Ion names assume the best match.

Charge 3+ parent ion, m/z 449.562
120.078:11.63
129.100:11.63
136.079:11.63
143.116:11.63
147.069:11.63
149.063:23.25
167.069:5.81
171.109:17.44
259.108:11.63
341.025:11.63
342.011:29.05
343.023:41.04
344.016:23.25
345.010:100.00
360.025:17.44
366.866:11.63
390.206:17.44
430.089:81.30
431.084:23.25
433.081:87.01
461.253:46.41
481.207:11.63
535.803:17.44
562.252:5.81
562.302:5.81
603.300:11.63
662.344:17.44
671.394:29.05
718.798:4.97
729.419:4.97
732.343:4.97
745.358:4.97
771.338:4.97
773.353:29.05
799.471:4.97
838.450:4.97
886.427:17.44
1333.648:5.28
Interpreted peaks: 143.12 [a2], 171.11 [b2], 390.21 [y3], 461.25 [y4], 773.35 [b8], 886.43 [b9]
Top hit: AVEFPGGDLATNR
Reliability: 0.90
Alternative assignments: none close
Modifications: none
Molecular formula: C58H91N17O20
Cleavages seen: 4 of 12
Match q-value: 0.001
Residues the ladder does not order: A1-V2, E3-D8, T11-R13

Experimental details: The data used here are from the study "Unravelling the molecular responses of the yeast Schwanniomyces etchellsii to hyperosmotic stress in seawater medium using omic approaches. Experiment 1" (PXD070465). Sample conditions: organism: Schwanniomyces etchellsii; strain: CECT 11406; material: yeast cells. Proteolysis: trypsin. Mass spectrometer: TripleTOF 6600+.